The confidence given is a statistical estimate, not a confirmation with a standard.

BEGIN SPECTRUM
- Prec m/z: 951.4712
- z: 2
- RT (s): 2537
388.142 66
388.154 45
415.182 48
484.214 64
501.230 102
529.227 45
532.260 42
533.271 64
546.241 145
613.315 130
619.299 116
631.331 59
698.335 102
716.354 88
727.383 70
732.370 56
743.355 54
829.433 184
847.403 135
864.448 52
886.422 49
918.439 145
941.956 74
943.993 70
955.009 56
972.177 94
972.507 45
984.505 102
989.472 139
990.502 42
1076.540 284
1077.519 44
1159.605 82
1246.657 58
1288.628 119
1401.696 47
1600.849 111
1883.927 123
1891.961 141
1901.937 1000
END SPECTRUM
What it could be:
1. LSDGQIEGLAADLSWNGR: 99%
Modifications: none; Elemental formula: C81H128N24O29; Monoisotopic mass: 1900.9279 Da; Precursor error: -0.0 ppm; Intensity explained: 50%; Stretches of unproven order: L1-Q5, G8-L9, W15-R18
Peak labels: 1901.937 (prec), 918.439 (y8), 989.472 (y9), 847.403 (y7), 1288.628 (y12), 619.299 (y5), 501.230 (b5), 984.505 (b10), 1159.605 (y11), 388.142 (SDGQ internal), 732.370 (y6), 743.355 (b7), 886.422 (y17-17(2+)), 1401.696 (y13), 532.260 (y4)

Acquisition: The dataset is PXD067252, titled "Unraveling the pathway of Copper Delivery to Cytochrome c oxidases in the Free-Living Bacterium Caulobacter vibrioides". The sample analysed here came from Caulobacter vibrioides NA1000. Recorded for this sample: strain: NA1000; material: whole cells. For digestion, trypsin was used. Instrument | timsTOF Pro.